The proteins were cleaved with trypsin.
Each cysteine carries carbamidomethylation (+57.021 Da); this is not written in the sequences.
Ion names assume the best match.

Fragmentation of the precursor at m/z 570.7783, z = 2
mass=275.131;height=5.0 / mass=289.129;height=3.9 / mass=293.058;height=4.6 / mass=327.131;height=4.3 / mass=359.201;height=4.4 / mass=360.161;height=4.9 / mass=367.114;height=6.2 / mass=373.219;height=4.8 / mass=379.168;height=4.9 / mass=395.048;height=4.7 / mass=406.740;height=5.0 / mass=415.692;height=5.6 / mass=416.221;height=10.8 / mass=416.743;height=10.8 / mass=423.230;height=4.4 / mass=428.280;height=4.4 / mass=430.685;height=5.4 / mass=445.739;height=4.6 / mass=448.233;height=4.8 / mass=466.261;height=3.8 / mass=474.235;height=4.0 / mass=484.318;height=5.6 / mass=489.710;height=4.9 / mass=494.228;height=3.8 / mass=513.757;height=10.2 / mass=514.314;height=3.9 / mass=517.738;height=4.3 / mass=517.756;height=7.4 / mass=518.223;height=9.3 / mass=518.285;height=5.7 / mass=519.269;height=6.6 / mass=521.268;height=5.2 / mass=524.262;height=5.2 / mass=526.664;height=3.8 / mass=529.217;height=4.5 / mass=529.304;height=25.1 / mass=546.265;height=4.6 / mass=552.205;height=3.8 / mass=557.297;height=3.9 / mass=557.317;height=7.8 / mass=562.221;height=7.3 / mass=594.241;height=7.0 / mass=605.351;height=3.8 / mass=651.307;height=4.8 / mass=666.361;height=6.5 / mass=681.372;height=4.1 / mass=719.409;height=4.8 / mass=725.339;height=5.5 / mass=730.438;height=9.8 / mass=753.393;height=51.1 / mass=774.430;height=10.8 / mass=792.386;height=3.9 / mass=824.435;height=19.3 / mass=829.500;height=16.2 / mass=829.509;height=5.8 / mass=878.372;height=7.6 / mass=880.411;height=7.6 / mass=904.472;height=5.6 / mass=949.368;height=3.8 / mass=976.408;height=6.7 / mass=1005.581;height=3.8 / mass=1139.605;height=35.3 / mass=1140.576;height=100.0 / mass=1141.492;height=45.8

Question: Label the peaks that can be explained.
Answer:
y3 +PSR 359.201
y4 +G 416.221
y5 +L 529.304
y6 +H 666.361
y7 +S 753.393
y8 +A 824.435
y9^2 +A 448.233
y10^2 +M 513.757
b8 725.339
b7-H2O 594.241

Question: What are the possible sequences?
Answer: GGMAASHLGPSR (99%)

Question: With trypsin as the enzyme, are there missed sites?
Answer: None were missed.

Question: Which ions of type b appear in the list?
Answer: b8.

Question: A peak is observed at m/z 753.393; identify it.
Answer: m/z 753.393 is assigned as y7, that is, the last 7 residues (SHLGPSR), charge 1+.